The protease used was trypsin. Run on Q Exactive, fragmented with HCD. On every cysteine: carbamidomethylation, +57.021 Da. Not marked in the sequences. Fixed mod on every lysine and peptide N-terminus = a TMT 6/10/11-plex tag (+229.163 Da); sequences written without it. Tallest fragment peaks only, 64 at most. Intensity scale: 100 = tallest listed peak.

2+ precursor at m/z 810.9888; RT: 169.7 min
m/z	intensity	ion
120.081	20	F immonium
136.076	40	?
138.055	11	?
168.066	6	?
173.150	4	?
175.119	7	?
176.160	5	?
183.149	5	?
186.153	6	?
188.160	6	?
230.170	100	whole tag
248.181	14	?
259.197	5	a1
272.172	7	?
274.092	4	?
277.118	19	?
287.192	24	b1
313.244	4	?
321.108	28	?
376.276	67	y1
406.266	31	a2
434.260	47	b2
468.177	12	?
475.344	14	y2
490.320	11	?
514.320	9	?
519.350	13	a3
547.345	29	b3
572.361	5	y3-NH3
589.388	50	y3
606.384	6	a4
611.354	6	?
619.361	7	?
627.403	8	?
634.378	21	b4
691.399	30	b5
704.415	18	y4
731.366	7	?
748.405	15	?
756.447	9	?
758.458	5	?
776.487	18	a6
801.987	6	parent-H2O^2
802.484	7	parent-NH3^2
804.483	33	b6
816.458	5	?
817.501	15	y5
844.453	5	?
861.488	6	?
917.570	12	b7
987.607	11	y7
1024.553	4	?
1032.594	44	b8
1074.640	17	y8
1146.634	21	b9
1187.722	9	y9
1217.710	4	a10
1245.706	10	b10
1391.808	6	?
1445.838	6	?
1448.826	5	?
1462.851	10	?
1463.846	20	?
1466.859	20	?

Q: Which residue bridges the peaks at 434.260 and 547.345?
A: The gap equals 113.085 and corresponds to leucine or isoleucine (L/I), which has a residue mass of 113.084.

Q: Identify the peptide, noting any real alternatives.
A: GFLSGLLDNVK (near certain)

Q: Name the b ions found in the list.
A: b1, b2, b3, b4, b5, b6, b7, b8, b9 and b10.

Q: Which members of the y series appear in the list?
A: y1, y2, y3, y4, y5, y7, y8 and y9.

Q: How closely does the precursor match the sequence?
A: From the calculated m/z, 810.9899, an error of -1.4 ppm follows.

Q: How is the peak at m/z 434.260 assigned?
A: The peak at m/z 434.260 belongs to b2, i.e. the first 2 residues (GF), charge 1+.